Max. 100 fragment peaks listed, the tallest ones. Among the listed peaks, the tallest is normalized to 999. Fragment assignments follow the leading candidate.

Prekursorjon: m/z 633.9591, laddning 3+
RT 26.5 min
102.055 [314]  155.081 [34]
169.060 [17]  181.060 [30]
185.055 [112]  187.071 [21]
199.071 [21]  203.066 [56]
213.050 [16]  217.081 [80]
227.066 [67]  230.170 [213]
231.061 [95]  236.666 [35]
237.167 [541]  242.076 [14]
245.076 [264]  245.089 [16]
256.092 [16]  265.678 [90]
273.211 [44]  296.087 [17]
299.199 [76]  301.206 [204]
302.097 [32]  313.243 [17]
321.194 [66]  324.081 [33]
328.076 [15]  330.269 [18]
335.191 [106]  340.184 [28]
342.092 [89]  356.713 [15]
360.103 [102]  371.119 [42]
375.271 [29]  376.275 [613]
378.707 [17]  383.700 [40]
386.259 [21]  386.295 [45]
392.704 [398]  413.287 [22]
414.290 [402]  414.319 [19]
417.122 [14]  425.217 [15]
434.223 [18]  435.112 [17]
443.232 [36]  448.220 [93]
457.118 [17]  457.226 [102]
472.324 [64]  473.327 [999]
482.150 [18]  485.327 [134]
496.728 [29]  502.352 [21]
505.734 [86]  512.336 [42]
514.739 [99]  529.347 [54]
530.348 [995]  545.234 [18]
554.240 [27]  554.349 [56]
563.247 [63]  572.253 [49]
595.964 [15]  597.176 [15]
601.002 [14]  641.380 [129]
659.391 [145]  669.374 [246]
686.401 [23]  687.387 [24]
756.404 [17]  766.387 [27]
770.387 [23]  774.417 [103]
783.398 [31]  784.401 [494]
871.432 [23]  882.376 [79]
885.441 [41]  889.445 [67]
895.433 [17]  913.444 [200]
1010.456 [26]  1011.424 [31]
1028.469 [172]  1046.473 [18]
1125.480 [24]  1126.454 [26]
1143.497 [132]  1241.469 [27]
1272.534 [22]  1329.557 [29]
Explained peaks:
  376.275 y1 +K(tmt)
  473.327 y2 +P
  237.167 y2²⁺
  530.348 y3 +G
  265.678 y3²⁺
  659.391 y4 +E
  774.417 y5 +D
  889.445 y6 +D
  301.206 b1 +(tmt)-A
  414.290 b2 +L
  485.327 b3 +A
  882.376 b6 +S(ph)DD
  1011.424 b7 +E
  1126.454 b8 +D
  1241.469 b9 +D
  512.336 y3-H2O
  641.380 y4-H2O
  321.194 y4-H2O²⁺
  756.404 y5-H2O
  378.707 y5-H2O²⁺
  871.432 y6-H2O
  554.349 b4-H3PO4
  669.374 b5-H3PO4
  784.401 b6-H3PO4
  913.444 b7-H3PO4
  1028.469 b8-H3PO4
  1143.497 b9-H3PO4
  1272.534 b10-H3PO4
  1329.557 b11-H3PO4
  273.211 a1
  386.295 a2
  155.081 internal GP
  169.060 internal EG-H2O
  187.071 internal EG
  203.066 internal DD-CO
  217.081 internal DE-CO
  227.066 internal DE-H2O
  231.061 internal DD
  245.076 internal DE
  302.097 internal DEG
  342.092 internal DDE-H2O
  360.103 internal DDE
  417.122 internal DDEG
  102.055 imm E
  230.170 tag ion
Best match: (tmt)-ALAS(ph)DDEDDEGPK(tmt)
Match probability: 99%
Mods: a TMT 6/10/11-plex tag on the N-terminus, phosphorylation on S4 and a TMT 6/10/11-plex tag on K13; Chemical formula: C70[13C]8H125N16[15N]2O34P; Calculated monoisotopic mass: 1898.8552 Da; Error: +0.1 ppm; Matched intensity: 77%; Residues whose order the peaks leave open: S4-D6

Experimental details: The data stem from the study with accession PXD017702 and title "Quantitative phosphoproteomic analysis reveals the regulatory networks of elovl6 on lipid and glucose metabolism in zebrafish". Sample from Danio rerio. The sample: material: liver; extract: IMAC phosphopeptide enrichment; tmt mix: wild type and elovl6 knockout livers. Enzymatic digestion was performed using trypsin. These are HCD spectra acquired on Q Exactive Plus.